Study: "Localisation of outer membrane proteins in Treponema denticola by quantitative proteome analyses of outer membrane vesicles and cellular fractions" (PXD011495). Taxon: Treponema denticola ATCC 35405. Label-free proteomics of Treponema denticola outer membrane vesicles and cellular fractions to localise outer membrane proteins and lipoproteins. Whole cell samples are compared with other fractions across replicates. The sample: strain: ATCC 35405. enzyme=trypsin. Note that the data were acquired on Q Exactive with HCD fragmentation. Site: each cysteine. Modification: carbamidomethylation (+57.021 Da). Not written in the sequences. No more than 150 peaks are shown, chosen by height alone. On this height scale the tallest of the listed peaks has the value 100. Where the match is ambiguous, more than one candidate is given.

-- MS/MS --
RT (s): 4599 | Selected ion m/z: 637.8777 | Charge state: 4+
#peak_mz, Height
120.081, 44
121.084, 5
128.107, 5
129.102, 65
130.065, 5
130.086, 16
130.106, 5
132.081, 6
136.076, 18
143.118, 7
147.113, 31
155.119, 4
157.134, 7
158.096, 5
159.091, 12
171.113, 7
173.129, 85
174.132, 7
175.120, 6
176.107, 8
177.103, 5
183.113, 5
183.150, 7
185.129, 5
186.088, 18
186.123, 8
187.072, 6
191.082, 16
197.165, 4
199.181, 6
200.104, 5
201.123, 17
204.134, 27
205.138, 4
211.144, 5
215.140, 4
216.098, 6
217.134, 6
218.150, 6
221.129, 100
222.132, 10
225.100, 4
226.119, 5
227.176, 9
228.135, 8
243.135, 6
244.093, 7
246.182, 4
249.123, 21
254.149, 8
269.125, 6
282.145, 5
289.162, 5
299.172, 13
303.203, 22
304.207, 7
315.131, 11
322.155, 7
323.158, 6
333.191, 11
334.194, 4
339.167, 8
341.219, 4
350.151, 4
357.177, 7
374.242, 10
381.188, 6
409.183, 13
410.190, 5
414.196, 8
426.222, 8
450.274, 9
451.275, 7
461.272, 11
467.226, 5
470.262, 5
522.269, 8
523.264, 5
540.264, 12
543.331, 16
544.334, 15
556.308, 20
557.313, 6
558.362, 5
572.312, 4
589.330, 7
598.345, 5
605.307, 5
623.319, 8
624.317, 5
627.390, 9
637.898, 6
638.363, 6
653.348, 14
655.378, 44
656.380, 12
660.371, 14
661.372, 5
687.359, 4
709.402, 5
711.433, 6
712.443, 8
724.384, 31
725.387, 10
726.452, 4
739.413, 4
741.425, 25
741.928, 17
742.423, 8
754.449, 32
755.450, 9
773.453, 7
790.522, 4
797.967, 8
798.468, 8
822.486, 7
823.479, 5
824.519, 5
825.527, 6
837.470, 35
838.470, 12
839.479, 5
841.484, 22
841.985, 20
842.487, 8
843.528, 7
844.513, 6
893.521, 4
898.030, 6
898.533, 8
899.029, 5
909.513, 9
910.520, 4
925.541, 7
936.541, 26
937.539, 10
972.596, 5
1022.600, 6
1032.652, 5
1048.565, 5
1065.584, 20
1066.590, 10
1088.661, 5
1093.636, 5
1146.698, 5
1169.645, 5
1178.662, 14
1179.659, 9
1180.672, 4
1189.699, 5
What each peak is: y1-H2O (129.102), b7 (655.378), b8 (754.449), y1 (147.113), y15++ (741.425), y17++ (841.484), y3 (303.203), y17++ iso1 (841.985), b6 (556.308), y15++ iso1 (741.928), y1-NH3 (130.086), y7 (660.371), internal AGAV (299.172), b7 iso1 (656.380), y5 (461.272), internal DAGA (315.131), y4 (374.242), b8 iso1 (755.450), y15++ iso2 (742.423), y16++ iso1 (798.468), internal GAV (228.135), y18++ iso1 (898.533), y17++ iso2 (842.487), y16++ (797.967), internal LDAG (357.177), y6 (589.330), y3 iso1 (304.207), y8 (773.453), y10-H2O (925.541), internal DAG (244.093), b6 iso1 (557.313), y18++ (898.030), internal SAG (216.098), y7 iso1 (661.372), y18++ iso2 (899.029), internal AGA (200.104), y1-H2O iso1 (130.106), y12 (1169.645), y2 (246.182), a8 (726.452)
Rank 1: KLDAGAVVLSLGVRPEVALAQSAGVK, 0.98
Chemical formula: C113H198N32O34
Monoisotopic mass: 2547.4748 Da
Matched intensity: 33%
Bond coverage: 15 of 25
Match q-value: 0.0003
Protein: Coenzyme A disulfide reductase, putative (TDE_0153, Q73RD6)
Protein positions: 232-257
Organism: Treponema denticola